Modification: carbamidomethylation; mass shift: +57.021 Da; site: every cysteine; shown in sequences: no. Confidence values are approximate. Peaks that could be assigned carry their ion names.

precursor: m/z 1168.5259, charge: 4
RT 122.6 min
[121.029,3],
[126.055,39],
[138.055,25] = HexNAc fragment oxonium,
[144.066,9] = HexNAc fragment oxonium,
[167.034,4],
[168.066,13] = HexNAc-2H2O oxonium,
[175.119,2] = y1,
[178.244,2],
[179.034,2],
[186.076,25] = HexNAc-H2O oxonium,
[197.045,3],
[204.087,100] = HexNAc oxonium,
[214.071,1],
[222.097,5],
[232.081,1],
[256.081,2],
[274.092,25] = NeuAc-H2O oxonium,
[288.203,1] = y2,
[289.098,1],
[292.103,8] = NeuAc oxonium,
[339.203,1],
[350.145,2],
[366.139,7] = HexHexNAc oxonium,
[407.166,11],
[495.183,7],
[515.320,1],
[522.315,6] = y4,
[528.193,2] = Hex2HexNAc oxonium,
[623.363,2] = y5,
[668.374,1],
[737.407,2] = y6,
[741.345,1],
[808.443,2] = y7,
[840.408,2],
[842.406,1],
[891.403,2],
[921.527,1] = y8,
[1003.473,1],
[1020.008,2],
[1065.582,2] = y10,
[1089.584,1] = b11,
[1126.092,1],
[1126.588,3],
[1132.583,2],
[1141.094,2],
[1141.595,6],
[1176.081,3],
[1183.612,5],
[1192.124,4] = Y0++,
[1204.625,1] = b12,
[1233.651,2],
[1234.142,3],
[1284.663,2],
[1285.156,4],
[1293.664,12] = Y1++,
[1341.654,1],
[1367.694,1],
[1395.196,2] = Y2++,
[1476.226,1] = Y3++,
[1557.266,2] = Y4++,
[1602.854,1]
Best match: LGLSFNSISAVDNGSLANTPHLR plus an N-glycan near 2288 Da; its composition is open [good, 90%]

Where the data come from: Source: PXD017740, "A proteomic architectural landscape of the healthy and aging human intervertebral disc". Sample species: Homo sapiens. Spatial proteomics of human lumbar intervertebral discs from a young and an aged cadaver, sampling 11 locations (outer and inner annulus fibrosus, nucleus pulposus and transition zone) across three disc levels to build a reference proteome and describe age-related changes. The sample: material: intervertebral disc; extract: 4M guanidine hydrochloride extract, tryptic peptides; fraction: high pH reversed-phase fraction 2. Enzymatic digestion was performed using trypsin. Tandem mass spectra were obtained on Orbitrap Fusion Lumos by means of HCD fragmentation.